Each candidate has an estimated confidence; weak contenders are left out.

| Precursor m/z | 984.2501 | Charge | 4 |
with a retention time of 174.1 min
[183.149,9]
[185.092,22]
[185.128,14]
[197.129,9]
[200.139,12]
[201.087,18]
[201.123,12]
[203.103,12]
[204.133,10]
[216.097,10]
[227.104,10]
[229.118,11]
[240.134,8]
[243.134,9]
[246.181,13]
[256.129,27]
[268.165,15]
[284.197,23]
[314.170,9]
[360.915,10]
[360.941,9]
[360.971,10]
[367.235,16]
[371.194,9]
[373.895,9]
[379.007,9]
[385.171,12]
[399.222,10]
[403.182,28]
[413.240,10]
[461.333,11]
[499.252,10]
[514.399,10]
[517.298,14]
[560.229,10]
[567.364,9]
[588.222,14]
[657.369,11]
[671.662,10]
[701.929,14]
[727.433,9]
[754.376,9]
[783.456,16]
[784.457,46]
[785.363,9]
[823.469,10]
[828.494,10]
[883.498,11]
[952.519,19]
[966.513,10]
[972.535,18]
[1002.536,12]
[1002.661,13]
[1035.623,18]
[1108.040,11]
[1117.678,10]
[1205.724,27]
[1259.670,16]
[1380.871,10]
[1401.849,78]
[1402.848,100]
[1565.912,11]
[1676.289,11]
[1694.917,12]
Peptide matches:
1. AVIAAENIEAEVQKVEDM(+15.99)QQIVSYGVMSTPGLVVDGK, 55%
2. AVIAAENIEAEVQKVEDMQQIVSYGVM(+15.99)STPGLVVDGK, 5%
Annotated peaks for the leading candidate:
  204.133 y2
  284.197 b3
  517.298 y5
  784.457 y8
  972.535 y10
  1259.670 y13

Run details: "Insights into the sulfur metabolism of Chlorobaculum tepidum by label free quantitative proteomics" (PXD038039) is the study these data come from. Species of origin: Chlorobaculum tepidum TLS. Experimental condition: material: whole cell lysate; time: 20 hours post incubation. Proteolysis: trypsin. Fragmentation = HCD.